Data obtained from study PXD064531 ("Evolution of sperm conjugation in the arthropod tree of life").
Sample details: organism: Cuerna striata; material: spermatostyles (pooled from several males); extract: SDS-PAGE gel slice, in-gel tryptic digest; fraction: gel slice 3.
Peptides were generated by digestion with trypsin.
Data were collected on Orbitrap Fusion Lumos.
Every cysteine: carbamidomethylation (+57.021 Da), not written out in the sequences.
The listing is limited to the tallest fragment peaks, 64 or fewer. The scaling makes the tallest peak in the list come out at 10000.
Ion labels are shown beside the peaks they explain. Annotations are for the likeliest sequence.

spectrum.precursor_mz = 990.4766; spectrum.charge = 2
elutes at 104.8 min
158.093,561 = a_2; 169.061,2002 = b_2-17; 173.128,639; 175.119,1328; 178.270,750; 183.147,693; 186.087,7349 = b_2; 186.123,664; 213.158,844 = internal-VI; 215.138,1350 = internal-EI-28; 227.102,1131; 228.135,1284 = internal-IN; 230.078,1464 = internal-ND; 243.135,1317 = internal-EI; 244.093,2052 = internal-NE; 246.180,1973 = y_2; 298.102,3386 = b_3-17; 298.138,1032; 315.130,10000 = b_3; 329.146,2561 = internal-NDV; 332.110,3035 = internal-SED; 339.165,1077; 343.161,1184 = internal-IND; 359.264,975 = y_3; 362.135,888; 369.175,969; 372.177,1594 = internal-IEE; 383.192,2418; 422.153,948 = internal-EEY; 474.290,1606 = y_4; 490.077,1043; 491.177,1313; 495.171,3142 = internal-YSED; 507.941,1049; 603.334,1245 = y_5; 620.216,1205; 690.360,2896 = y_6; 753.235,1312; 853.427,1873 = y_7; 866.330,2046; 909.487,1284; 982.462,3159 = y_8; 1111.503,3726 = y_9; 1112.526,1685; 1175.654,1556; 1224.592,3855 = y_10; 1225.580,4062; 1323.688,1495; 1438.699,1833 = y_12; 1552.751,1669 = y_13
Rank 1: ANEINDVIEEYSEDIVK (confidence 99%)
Mass error: +0.8 ppm
Explained intensity: 70%
Backbone bonds with an ion: 13 of 16
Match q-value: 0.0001